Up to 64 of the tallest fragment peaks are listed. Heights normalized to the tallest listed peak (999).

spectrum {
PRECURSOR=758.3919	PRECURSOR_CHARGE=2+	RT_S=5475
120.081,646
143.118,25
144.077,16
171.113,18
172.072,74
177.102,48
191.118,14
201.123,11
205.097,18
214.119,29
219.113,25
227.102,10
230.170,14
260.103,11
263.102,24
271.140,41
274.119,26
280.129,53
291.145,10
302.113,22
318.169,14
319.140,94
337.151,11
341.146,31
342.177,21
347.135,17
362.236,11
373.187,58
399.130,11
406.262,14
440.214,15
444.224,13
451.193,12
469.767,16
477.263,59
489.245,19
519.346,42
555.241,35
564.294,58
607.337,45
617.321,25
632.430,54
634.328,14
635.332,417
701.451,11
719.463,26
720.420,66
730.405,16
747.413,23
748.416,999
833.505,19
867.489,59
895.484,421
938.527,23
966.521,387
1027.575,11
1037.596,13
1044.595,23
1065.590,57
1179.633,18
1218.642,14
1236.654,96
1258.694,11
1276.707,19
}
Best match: (tmtpro)-GDSALFAVNGFN (confidence 99%)
PTMs: a TMTpro tag on the N-terminus
Share of listed intensity explained: 87%
Cleavages seen: 10 of 11
Specificity: one end was not made by the enzyme
Order not fixed by the main ion series: F11-N12
Explained peaks: [(748.416, "b5"), (120.081, "imm(F)"), (895.484, "b6"), (635.332, "b4"), (966.521, "b7"), (1236.654, "b10"), (319.140, "y3-H2O"), (172.072, "int NG"), (720.420, "a5"), (867.489, "a6"), (477.263, "b2"), (564.294, "b3"), (1065.590, "b8"), (280.129, "y2"), (177.102, "int GF-CO"), (607.337, "a4"), (271.140, "int VNG"), (214.119, "int VN"), (219.113, "int FA"), (143.118, "int AV-CO"), (617.321, "b4-H2O"), (263.102, "y2-NH3"), (938.527, "a7"), (342.177, "int AVNG"), (205.097, "int GF"), (1179.633, "b9"), (171.113, "int AV"), (730.405, "b5-H2O"), (144.077, "int NG-CO"), (1218.642, "b10-H2O"), (191.118, "int FA-CO"), (1037.596, "a8"), (451.193, "y4"), (337.151, "y3"), (362.236, "b1")]

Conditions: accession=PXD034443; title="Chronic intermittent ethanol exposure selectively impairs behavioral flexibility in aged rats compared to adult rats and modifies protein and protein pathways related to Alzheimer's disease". The biological material was derived from Rattus norvegicus. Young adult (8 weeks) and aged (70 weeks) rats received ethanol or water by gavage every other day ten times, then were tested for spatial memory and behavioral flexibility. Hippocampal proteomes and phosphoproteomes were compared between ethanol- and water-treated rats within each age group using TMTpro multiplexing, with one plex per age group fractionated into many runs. The sample: material: hippocampus; time: aged (70 weeks old at start); tmt mix: ethanol gavage and water gavage rats; fraction: 2. Protein digestion was performed with trypsin. Run on Q Exactive HF.